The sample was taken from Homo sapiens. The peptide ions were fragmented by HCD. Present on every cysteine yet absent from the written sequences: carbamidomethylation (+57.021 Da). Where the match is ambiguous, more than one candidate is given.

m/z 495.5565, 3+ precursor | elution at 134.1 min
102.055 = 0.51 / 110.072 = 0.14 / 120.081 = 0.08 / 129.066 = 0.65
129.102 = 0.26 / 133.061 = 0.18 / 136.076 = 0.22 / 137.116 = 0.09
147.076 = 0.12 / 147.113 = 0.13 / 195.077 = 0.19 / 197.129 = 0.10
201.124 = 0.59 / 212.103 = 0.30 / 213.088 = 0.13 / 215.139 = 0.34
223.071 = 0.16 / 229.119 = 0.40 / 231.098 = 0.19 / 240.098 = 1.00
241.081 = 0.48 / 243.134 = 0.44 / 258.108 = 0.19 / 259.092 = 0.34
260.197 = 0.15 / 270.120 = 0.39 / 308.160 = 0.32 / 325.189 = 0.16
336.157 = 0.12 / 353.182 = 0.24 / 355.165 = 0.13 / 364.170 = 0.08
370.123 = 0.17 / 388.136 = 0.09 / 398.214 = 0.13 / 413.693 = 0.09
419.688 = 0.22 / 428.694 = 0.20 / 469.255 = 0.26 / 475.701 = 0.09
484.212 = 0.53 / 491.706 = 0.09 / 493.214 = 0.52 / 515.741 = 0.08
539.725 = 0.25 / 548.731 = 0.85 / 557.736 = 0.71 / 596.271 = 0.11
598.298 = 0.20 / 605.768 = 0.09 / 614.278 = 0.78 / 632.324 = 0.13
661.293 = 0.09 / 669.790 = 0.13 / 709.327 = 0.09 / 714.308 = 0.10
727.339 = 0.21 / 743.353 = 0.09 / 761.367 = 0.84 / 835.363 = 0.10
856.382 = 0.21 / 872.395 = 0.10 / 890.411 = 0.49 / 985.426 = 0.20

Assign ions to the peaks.
133.061 = y1, 270.120 = y2, 398.214 = y3, 469.255 = y4, 598.298 = y5, 727.339 = y6, 364.170 = y6++, 856.382 = y7, 428.694 = y7++, 985.426 = y8, 493.214 = y8++, 557.736 = y9++, 614.278 = y10++, 258.108 = b2, 709.327 = y6-H2O, 355.165 = y6-H2O++, 419.688 = y7-H2O++, 484.212 = y8-H2O++, 548.731 = y9-H2O++, 605.768 = y10-NH3++, 669.790 = y11-NH3++, 240.098 = b2-H2O, 241.081 = b2-NH3, 353.182 = b3-H2O, 102.055 = a1, 215.139 = LE-CO internal, 231.098 = EE-CO internal, 243.134 = LE internal, 259.092 = EE internal, 370.123 = EEE-H2O internal, 388.136 = EEE internal, 110.072 = imm(H)

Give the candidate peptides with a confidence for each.
1) EQLEEEEEAKHN, probability 99%

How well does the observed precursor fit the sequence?
theoretical_mz=495.5548; error=+3.4 ppm.

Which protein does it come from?
Myosin-9 (MYH9, P35579), residues 1343 to 1354.